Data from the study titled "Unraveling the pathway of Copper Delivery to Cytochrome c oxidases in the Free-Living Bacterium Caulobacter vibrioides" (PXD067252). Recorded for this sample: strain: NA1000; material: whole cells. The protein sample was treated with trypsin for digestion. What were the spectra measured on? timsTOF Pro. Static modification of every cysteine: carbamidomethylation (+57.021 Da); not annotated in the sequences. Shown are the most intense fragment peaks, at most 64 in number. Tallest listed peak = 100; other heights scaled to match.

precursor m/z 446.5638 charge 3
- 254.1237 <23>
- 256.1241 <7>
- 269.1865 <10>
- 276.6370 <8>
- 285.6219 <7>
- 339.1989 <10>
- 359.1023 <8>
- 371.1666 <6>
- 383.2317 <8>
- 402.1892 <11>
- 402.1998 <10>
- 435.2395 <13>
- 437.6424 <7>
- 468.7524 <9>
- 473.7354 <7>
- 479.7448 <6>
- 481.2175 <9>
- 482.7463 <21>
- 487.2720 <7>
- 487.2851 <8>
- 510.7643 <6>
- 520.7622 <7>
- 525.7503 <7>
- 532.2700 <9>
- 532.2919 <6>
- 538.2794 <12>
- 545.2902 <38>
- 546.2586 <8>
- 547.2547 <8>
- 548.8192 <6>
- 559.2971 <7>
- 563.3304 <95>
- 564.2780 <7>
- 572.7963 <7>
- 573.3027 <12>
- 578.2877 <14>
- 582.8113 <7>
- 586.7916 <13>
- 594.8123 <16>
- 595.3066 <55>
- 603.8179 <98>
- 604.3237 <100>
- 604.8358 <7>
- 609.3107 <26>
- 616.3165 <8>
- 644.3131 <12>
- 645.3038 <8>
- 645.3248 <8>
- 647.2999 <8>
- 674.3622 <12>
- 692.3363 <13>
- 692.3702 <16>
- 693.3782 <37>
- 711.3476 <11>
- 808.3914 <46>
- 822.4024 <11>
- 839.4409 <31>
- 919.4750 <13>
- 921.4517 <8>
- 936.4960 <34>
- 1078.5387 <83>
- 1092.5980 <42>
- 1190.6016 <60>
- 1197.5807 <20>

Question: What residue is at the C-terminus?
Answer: Lysine (K)

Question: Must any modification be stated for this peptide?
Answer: None to report.

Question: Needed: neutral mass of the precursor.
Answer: 1336.670 Da, the result of (m/z minus 1.00728) times 3.

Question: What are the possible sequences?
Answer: MNRPFEYRPK
Chance of being right: 0.99

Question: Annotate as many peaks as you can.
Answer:
b(3) 402.1892
y(7)^2 468.7524
y(8)-17^2 538.2794
y(4) 563.3304
y(9)-18^2 594.8123
y(9)-17^2 595.3066
y(9)^2 603.8179
y(9)^2 M+1 604.3237
y(5)-18 674.3622
y(5) 692.3702
y(6)-17 822.4024
y(6) 839.4409
y(7)-17 919.4750
y(7) 936.4960
y(8) 1092.5980

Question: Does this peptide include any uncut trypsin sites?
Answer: Zero missed sites.